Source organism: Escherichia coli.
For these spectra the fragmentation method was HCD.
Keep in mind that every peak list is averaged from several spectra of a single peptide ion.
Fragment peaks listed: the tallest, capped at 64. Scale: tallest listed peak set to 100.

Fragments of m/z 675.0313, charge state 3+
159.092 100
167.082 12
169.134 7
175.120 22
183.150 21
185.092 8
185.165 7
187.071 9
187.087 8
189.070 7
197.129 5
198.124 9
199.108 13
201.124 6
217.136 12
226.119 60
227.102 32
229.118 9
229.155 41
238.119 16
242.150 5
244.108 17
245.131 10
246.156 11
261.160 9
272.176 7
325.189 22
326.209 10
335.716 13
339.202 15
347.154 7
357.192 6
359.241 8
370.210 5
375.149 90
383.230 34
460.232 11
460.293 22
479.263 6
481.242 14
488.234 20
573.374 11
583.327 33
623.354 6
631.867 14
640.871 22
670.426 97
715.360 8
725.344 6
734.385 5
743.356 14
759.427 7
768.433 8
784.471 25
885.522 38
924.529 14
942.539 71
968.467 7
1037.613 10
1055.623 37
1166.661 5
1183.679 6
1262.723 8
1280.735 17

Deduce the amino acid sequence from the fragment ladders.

In neutral form, the 3+ precursor at m/z 675.0313 has a mass of 2022.072 Da.

The y series goes from the C-terminus, and its starting value is water plus a proton (19.018):
y1 175.120: +156.102 = R
y2 246.156: +71.036 = A
y3 359.241: +113.085 = L/I
y4 460.293: +101.052 = T
y5 573.374: +113.081 = L/I
y6 670.426: +97.052 = P
y7 784.471: +114.045 = N
y8 885.522: +101.051 = T
y9 942.539: +57.017 = G
y10 1055.623: +113.084 = L/I
y11 1183.679: +128.056 = Q
y12 1280.735: +97.056 = P
MH+ minus the last y ion: 742.34 = a stretch of undetermined residues

For the b series, read from the N-terminus and start from a proton (1.007):
b2 189.070: +188.063 = maybe G + M, or S + T; order not shown
b3 375.149: +186.079 = W
b4 488.234: +113.085 = L/I
b? 743.356: +255.122 = a stretch of undetermined residues
b? 968.467: +225.111 = maybe P + Q; order not shown

These steps get as far as [188.063]WL[255.122]PQLGTNPLTLAR, leaving the gaps open. Any L could be I.

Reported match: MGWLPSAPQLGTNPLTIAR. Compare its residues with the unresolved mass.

The gap of 188.063 is MG, calculated 188.062.
The gap of 255.122 is PSA, calculated 255.122.
The peptide's calculated mass is 2022.072 Da.

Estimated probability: 99%
Fragment annotation: 159.092 = immonium W, 670.426 = y(6), 375.149 = b(3), 942.539 = y(9), 226.119 = int(PQ), 885.522 = y(8), 1055.623 = y(10), 784.471 = y(7), 175.120 = y(1), 460.293 = y(4), 640.871 = y(12)^2, 325.189 = int(NPL), 488.234 = b(4), 244.108 = int(GW), 1280.735 = y(12), 339.202 = int(PQL), 631.867 = y(12)-H2O^2, 743.356 = b(7), 924.529 = y(9)-H2O, 481.242 = int(PSAPQ), 335.716 = y(6)^2, 167.082 = int(PS-H2O), 246.156 = y(2), 573.374 = y(5), 460.232 = a(4), 1037.613 = y(10)-H2O, 198.124 = int(PQ-CO), 359.241 = y(3), 768.433 = y(15)^2, 1262.723 = y(12)-H2O, 715.360 = a(7), 185.092 = int(PS), 968.467 = b(9), 189.070 = b(2), 347.154 = a(3), 759.427 = y(15)-H2O^2, 1183.679 = y(11), 725.344 = b(7)-H2O, 357.192 = int(GWL), 242.150 = int(QL), 1166.661 = y(11)-NH3